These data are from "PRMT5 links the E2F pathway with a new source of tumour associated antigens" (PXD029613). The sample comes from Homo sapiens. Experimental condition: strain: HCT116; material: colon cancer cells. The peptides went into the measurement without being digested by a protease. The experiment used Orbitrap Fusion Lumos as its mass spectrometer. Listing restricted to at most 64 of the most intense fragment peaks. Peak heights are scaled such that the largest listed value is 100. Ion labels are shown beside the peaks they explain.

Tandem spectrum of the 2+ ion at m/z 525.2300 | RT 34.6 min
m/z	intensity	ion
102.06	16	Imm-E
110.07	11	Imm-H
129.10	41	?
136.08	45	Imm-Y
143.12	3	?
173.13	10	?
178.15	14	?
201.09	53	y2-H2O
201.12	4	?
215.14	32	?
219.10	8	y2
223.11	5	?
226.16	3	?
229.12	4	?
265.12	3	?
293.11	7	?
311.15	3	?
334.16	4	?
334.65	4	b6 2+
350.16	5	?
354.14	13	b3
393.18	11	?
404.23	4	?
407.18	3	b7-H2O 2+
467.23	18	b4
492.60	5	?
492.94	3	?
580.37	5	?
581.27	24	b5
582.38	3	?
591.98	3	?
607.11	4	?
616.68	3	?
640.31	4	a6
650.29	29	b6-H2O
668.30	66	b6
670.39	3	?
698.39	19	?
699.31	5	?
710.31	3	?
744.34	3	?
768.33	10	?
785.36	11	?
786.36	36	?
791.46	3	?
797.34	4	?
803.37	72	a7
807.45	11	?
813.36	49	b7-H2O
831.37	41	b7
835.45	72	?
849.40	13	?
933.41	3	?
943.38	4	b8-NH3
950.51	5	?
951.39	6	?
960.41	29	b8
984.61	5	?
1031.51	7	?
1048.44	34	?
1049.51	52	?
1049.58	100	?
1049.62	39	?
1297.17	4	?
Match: SEHLNSYEA
Probability correct: 0.99
Other possibilities: none in contention
Modified residues: none
Chemical formula: C44H64N12O18
Matched intensity: 44%
Backbone bonds with an ion: 6 of 8
Protein: TBC1 domain family member 15 (TBC1D15, Q8TC07)
Taxon: Homo sapiens